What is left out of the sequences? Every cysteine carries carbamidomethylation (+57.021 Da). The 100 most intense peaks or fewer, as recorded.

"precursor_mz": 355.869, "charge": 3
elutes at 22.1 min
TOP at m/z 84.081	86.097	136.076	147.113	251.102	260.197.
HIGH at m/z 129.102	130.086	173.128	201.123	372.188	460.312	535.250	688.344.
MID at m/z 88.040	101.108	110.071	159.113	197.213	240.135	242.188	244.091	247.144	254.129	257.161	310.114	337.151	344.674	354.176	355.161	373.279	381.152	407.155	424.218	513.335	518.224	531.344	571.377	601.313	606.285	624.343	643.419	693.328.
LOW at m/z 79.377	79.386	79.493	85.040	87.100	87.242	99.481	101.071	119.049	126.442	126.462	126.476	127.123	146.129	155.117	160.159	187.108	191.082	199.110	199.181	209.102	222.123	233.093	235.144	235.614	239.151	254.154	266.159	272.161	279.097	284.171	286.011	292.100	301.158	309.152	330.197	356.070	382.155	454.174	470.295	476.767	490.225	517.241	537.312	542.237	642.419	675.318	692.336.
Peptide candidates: {"KQDYASILK": 0.99}
Modified residues: none
Elemental formula: C48H80N12O15
Matched intensity: 80%
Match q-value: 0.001
Protein: Uncharacterized protein (SMACR_02671, A0A8S9A356)
Location: 87-95
Organism: Sordaria macrospora
Measured neutral mass: 1064.585 Da
Termini: one end was not made by the enzyme
Order not fixed by the main ion series: K1-Q2
Fragment ions: 147.113 y1, 260.197 y2, 373.279 y3, 460.312 y4, 531.344 y5, 257.161 b2, 372.188 b3, 535.250 b4, 606.285 b5, 693.328 b6, 129.102 y1-H2O, 130.086 y1-NH3, 242.188 y2-H2O, 513.335 y5-H2O, 239.151 b2-H2O, 240.135 b2-NH3, 354.176 b3-H2O, 517.241 b4-H2O, 518.224 b4-NH3, 675.318 b6-H2O, 101.108 a1, 173.128 int. SI-CO, 201.123 int. SI, 244.091 int. QD, 251.102 int. DY-CO, 272.161 int. ASI, 279.097 int. DY, 407.155 int. QDY, 84.081 imm(K-NH3), 86.097 imm(L/I), 88.040 imm(D), 101.071 imm(Q), 136.076 imm(Y), 87.100 imm(L/I) iso1

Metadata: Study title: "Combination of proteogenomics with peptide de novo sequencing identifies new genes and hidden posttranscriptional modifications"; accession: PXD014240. Sample origin: Sordaria macrospora. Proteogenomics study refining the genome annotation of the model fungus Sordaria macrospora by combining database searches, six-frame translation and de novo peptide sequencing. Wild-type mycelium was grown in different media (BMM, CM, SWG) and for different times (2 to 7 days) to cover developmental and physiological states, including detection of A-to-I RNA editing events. Sample conditions: strain: R19027 (wild type); genotype: wild type; genome: PRJNA391581; material: mycelium; time: 7 days; medium: BMM liquid medium; method: trypsin digestion, pH 8. Protease: trypsin.